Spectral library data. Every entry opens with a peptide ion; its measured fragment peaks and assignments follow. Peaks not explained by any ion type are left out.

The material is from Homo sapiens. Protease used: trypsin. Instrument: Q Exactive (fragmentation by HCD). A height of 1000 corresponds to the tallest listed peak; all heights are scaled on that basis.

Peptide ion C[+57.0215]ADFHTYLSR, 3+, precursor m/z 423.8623
133.04   410 = a1
136.08   452 = Imm-Y
158.09   125 = y1-NH3
173.13   68 = internal LS-CO
175.12   465 = y1
187.07   57 = internal AD
201.12   188 = internal LS
204.08   392 = a2
221.10   61 = internal HT-H2O
232.08   105 = b2
237.12   111 = internal TY-CO
239.11   92 = internal HT
245.12   134 = y2-NH3
247.11   118 = internal TY-H2O
257.14   120 = internal FH-CO
262.15   234 = y2
265.12   79 = internal TY
285.13   411 = internal FH
329.09   60 = b3-H2O
347.10   197 = b3
358.21   72 = y3-NH3
375.24   354 = y3
379.70   627 = y6-H2O++
388.71   406 = y6++
400.16   93 = internal DFH
453.24   267 = y7-H2O++
462.24   178 = y7++
510.75   208 = y8-H2O++
519.75   170 = y8++
538.30   524 = y4
546.27   135 = y9-H2O++
621.34   149 = y5-H2O
639.35   1000 = y5
758.40   95 = y6-H2O
776.40   225 = y6
Estimated confidence: very strong

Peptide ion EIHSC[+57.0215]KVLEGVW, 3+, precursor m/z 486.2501
159.09   780 = Imm-W
187.09   103 = y1-H2O
205.10   1000 = y1
215.14   425 = a2
243.13   278 = b2
300.16   114 = internal LEG
362.18   193 = b3-H2O
380.19   270 = b3
418.71   62 = b7-H2O++
427.71   63 = b7++
449.21   85 = b4-H2O
467.23   84 = b4
568.28   57 = b10-H2O++
609.24   104 = b5-H2O
627.26   100 = b5
737.34   60 = b6-H2O
755.35   121 = b6
826.42   49 = a7
836.41   143 = b7-H2O
854.42   109 = b7
967.50   43 = b8
1153.57   50 = b10
Estimated confidence: very strong

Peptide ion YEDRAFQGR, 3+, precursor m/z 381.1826
136.08   1000 = Imm-Y
158.09   61 = y1-NH3
175.12   82 = y1
215.11   21 = y2-NH3
232.14   64 = y2
265.12   92 = a2
293.11   14 = b2
343.17   35 = y3-NH3
359.19   46 = y6-NH3++
360.20   64 = y3
367.71   210 = y6++
416.22   32 = y7-H2O++
416.71   77 = y7-NH3++
425.22   409 = y7++
480.74   163 = y8-H2O++
489.74   530 = y8++
507.27   60 = y4
578.31   122 = y5
717.38   20 = y6-NH3
Estimated confidence: very strong

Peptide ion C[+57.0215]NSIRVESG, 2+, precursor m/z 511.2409
133.04   547 = a1
145.06   98 = y2-H2O
163.07   631 = y2
258.05   219 = b2-NH3
274.10   74 = y3-H2O
275.08   270 = b2
316.15   110 = b5++
362.11   74 = b3
472.25   84 = internal RVES
502.24   107 = precursor-H2O++
547.29   379 = y5
614.27   109 = b5-NH3
631.30   199 = b5
660.37   316 = y6
713.34   74 = b6-NH3
747.40   1000 = y7
842.39   234 = b7-NH3
844.42   249 = y8-NH3
859.41   233 = b7
861.44   522 = y8
Estimated confidence: very strong